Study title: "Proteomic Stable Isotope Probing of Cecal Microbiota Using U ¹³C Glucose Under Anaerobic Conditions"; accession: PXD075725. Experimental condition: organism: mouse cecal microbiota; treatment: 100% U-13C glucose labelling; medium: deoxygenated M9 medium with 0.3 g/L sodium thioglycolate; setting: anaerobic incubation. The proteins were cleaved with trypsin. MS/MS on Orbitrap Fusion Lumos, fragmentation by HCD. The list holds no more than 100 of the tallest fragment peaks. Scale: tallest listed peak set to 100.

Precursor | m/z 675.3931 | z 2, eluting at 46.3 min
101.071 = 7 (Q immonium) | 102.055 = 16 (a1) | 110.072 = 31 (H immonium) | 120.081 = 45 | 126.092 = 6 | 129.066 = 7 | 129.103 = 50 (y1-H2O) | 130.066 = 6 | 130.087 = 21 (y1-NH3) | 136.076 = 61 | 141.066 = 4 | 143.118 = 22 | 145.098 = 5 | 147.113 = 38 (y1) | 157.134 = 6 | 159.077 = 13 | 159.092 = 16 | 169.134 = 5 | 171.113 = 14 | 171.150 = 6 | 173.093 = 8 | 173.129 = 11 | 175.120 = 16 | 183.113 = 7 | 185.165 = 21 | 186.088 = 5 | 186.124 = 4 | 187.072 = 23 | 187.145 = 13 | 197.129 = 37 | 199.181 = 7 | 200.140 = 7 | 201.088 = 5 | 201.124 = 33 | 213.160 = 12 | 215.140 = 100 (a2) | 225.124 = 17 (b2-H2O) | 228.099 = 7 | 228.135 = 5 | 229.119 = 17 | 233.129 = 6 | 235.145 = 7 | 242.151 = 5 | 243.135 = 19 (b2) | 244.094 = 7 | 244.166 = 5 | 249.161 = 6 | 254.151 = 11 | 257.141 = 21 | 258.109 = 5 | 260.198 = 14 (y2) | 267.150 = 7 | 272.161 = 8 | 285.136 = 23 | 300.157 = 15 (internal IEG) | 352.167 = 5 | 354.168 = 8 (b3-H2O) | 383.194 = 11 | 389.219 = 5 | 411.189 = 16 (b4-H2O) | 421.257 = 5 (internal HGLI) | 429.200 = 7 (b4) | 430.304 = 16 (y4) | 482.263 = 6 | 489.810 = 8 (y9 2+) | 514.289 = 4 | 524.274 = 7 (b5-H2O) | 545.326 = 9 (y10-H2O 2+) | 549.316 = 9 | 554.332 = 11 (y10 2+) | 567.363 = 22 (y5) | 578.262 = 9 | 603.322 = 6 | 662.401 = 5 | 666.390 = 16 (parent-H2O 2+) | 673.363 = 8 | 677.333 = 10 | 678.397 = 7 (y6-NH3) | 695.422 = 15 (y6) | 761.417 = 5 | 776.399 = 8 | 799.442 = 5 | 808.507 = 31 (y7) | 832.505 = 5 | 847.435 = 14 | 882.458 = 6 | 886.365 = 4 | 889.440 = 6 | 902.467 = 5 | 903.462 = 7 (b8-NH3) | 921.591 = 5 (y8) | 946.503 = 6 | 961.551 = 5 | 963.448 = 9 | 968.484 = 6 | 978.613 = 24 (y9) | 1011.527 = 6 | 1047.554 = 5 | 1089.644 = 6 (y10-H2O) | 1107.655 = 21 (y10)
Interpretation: EIEGLLQHGLIK
P(correct): 99%
Could also be: none in contention
Chemical formula: C61H104N16O18
Calculated monoisotopic mass: 1348.7715 Da
Intensity explained: 44%
Backbone bonds with an ion: 9 of 11
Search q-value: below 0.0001
Precursor neutral mass: 1348.772 Da
Residues whose order the peaks leave open: E1-I2, G9-L10